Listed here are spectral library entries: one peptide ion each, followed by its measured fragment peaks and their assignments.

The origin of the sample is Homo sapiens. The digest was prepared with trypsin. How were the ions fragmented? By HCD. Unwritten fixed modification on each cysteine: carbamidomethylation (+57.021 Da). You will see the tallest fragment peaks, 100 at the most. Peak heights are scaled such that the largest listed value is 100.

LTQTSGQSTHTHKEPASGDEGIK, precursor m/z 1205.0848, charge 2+
181.438  3
186.516  3
190.514  3
206.052  3
317.218  16 y(3)
411.408  4
428.245  5 y(4)-H2O
446.260  60 y(4)
447.959  5
603.902  5
705.341  10 y(7)
803.383  6 b(8)
873.429  84 y(9)
874.422  33
916.683  7
946.850  6
982.456  7 b(19)^2
983.974  8
1002.476  29 y(10)
1034.483  8
1041.489  9 b(10)
1075.482  7 b(21)^2
1075.982  18
1090.534  8
1118.540  7
1123.529  9 b(22)-NH3^2
1130.568  24 y(11)
1132.036  36 b(22)^2
1133.554  9
1142.553  8 b(11)
1143.538  7
1178.552  7
1183.071  19
1187.063  9
1187.589  18
1188.066  23
1196.080  100 parent-H2O^2
1197.561  35
1207.061  35
1267.635  18 y(12)
1279.602  10 b(12)
1340.705  7
1368.670  22 y(13)
1407.695  26 b(13)
1490.061  6
1505.714  10 y(14)
1518.736  36 b(14)-H2O
1536.720  38 b(14)
1537.753  9
1963.906  29 b(19)
1965.936  17 y(19)
How sure: firm, 99%

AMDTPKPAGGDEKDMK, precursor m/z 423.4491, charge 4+
120.081  5
126.055  8
127.087  93
129.066  8
129.102  100 y(1)-H2O
129.111  4
130.086  15 y(1)-NH3
136.076  5
141.102  9
144.065  25
147.112  28 y(1)
155.081  4
157.096  3
166.061  4
169.096  9
175.089  54 a(2)
175.119  16
185.164  4
189.087  29
195.112  4
197.128  23
199.108  3
199.180  10
201.068  3
203.084  10 b(2)
215.138  25
217.082  15
219.079  4
226.154  54
239.113  3
240.133  9
243.132  4
247.073  14
262.150  3
272.172  3
274.186  5
278.153  63 y(2)
292.662  4
316.658  18 y(5)-H2O^2
325.662  5 y(5)^2
342.146  3
355.160  9 int DEK-H2O
366.177  4
373.171  3 int DEK
388.228  11
390.218  4
393.177  8 y(3)
398.163  4 int PAGGD
451.261  3
462.238  3
465.257  12
469.230  3
471.099  3
475.717  3 y(9)^2
485.245  8
491.233  3
496.904  3 y(14)^3
502.272  47
511.272  3
513.345  4
514.356  3
515.234  5 y(10)-H2O^2
517.748  3
520.780  5
521.277  14 y(4)
523.262  17
524.239  21 y(10)^2
529.273  5
548.767  4
559.300  3
569.766  4
579.797  8
581.305  22
588.286  3 y(11)^2
597.275  5
601.340  45
606.280  8
612.310  3
623.314  5
628.303  3 y(12)-NH3^2
636.814  12 y(12)^2
637.325  15
650.325  3 y(5)
662.794  3
672.305  3
687.345  3 y(13)^2
724.357  3
725.379  3
735.854  4 y(14)-H2O^2
744.855  5 y(14)^2
752.317  11
770.326  17
839.383  4
840.408  3
879.385  11 y(8)
880.403  10
887.187  3
950.420  10 y(9)
1029.465  4 y(10)-H2O
1047.475  42 y(10)
How sure: firm, 99%

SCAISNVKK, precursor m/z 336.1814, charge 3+
101.108  2 imm(K)
102.001  2
105.066  98
110.071  5
113.071  5
115.050  2
116.017  6
120.081  29
129.066  2
129.102  73 y(1)-H2O
130.086  15 y(1)-NH3
131.081  23
133.043  13 imm(C(cam))
136.076  2
139.050  2
141.066  6
144.011  3
147.113  20 y(1)
157.061  15
157.133  98
158.027  2
159.058  3
161.038  3
168.011  2
173.038  2
173.129  3
174.087  2
177.102  26
183.076  3
183.149  2
185.056  2
185.128  16
186.123  5
187.054  7
196.006  9
201.123  3
202.082  34
202.602  5
204.080  26
204.134  10
205.099  2
210.087  2
213.033  18
214.118  3
215.048  2
220.075  12 a(2)
227.048  2
228.098  14
228.170  12
231.043  2
232.075  13
248.070  20 b(2)
256.129  3
257.197  6 y(2)-H2O
258.180  2 y(2)-NH3
263.069  3
272.158  2 int AIS
273.155  3
275.140  2
275.207  31 y(2)
284.070  2
288.179  10 y(5)^2
297.156  2 int ISN-H2O
300.206  5
301.149  16 int SNV
301.499  2
307.136  3
307.173  4 y(8)^3
314.828  4
315.165  6 int ISN
318.217  4
319.107  12 b(3)
319.162  5
325.188  2
327.204  2
341.182  2
344.721  13 y(6)^2
345.159  4 int CAI
371.235  2 y(7)-H2O^2
374.276  15 y(3)
380.239  8 y(7)^2
386.241  3
402.198  9
412.218  3
414.235  3 int ISNV
426.271  2
429.245  3 int SNVK
447.255  5
451.744  2 y(8)-NH3^2
460.256  2 y(8)^2
466.196  15
471.292  4 y(4)-NH3
475.263  2
488.318  11 y(4)
540.313  3
557.341  5 y(5)-H2O
558.326  7 y(5)-NH3
575.351  100 y(5)
688.434  16 y(6)
759.474  3 y(7)
How sure: firm, 99%

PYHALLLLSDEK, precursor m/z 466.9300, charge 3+
110.073  5 imm(H)
120.083  3
129.105  7 y(1)-H2O
130.089  3 y(1)-NH3
136.078  4 imm(Y)
147.115  8 y(1)
173.131  2 int LS-CO
175.122  3
185.168  1
186.090  1
187.147  3
199.184  18 int LL-CO
201.127  3 int LS
207.116  3
209.107  2 int HA
215.143  1
217.140  1
227.179  11 int LL
233.133  1 a(2)
235.116  4 b(4)^2
240.138  2
245.082  1 int DE
245.136  1
253.145  3
258.149  18 y(2)-H2O
263.143  3
276.160  30 y(2)
277.663  26
291.660  17 b(5)^2
292.133  2
296.158  11 y(5)^2
298.145  1 int LSD-H2O
316.155  4 int LSD
325.692  3
327.685  1
329.188  2
334.206  21
348.203  26 b(6)^2
352.701  10 y(6)^2
363.031  1
377.223  1
390.749  13
391.189  9 y(3)
398.190  10 b(3)
400.168  12
404.747  15 b(7)^2
409.243  1 y(7)^2
433.093  6
433.187  1
435.277  1 int HALL
445.201  3 int LSDE
447.293  1
448.762  3
449.124  3
454.991  5
457.275  2 y(8)-NH3^2
460.213  3 y(4)-H2O
461.283  2
469.228  27 b(4)
478.223  73 y(4)
485.260  1 int YHAL
488.607  1
513.255  3
529.321  7
532.332  3
540.275  2
554.323  8
562.821  3
564.305  1 b(5)-H2O
569.838  1 y(10)^2
573.299  5 y(5)-H2O
582.313  54 b(5)
588.642  2
589.802  2
591.309  100 y(5)
651.374  1 y(11)^2
667.403  7 a(6)
690.371  1
695.399  71 b(6)
699.426  2
704.394  52 y(6)
717.456  2
746.473  4
780.490  3 a(7)
808.486  32 b(7)
817.479  19 y(7)
How sure: firm, 99%